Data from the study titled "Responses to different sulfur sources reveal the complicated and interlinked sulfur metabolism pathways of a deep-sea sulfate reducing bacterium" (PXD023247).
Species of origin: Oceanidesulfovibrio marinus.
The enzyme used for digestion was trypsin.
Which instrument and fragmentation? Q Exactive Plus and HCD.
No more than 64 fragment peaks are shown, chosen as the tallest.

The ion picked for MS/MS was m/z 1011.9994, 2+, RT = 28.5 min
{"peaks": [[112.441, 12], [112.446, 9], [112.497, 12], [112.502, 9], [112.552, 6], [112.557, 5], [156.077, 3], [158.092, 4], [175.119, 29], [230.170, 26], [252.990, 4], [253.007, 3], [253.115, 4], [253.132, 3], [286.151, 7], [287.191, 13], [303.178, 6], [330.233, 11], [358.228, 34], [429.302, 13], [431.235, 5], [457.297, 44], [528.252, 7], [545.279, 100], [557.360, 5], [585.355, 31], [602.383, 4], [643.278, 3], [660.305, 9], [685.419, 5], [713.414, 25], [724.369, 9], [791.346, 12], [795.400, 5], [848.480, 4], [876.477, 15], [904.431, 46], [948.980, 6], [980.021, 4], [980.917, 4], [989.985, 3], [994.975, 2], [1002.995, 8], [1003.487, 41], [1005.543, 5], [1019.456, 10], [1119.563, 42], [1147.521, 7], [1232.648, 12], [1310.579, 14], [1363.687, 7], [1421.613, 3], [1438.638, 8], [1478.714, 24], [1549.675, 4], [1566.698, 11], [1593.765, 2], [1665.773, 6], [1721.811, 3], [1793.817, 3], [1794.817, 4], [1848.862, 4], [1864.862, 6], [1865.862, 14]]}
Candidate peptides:
#1 [TMT6plex]-GAVQQYQDIMN[Deamidated]NQQR, secure
PTMs: a TMT 6/10/11-plex tag on the N-terminus and deamidation on N11
Elemental formula: C81[13C]4H136N25[15N]O29S
Precursor error: +2.5 ppm
Share of listed intensity explained: 82%
Cleavages seen: 14 of 14
Precursor neutral mass: 2021.984 Da
Peak identities:
| m/z | ion |
|---|---|
| 175.119 | y1+ |
| 303.178 | y2+ |
| 431.235 | y3+ |
| 545.279 | y4+ |
| 660.305 | y5+ |
| 791.346 | y6+ |
| 904.431 | y7+ |
| 1019.456 | y8+ |
| 1147.521 | y9+ |
| 1310.579 | y10+ |
| 1438.638 | y11+ |
| 1566.698 | y12+ |
| 1665.773 | y13+ |
| 287.191 | b1+ |
| 358.228 | b2+ |
| 457.297 | b3+ |
| 585.355 | b4+ |
| 713.414 | b5+ |
| 876.477 | b6+ |
| 1119.563 | b8+ |
| 1232.648 | b9+ |
| 1363.687 | b10+ |
| 1478.714 | b11+ |
| 1848.862 | b14+ |
| 158.092 | y1-NH3+ |
| 286.151 | y2-NH3+ |
| 528.252 | y4-NH3+ |
| 643.278 | y5-NH3+ |
| 1421.613 | y11-NH3+ |
| 1549.675 | y12-NH3+ |
| 330.233 | a2+ |
| 429.302 | a3+ |
| 557.360 | a4+ |
| 685.419 | a5+ |
| 848.480 | a6+ |
| 1002.995 | parent-H2O++ |
| 1003.487 | parent-NH3++ |
| 230.170 | intact tag |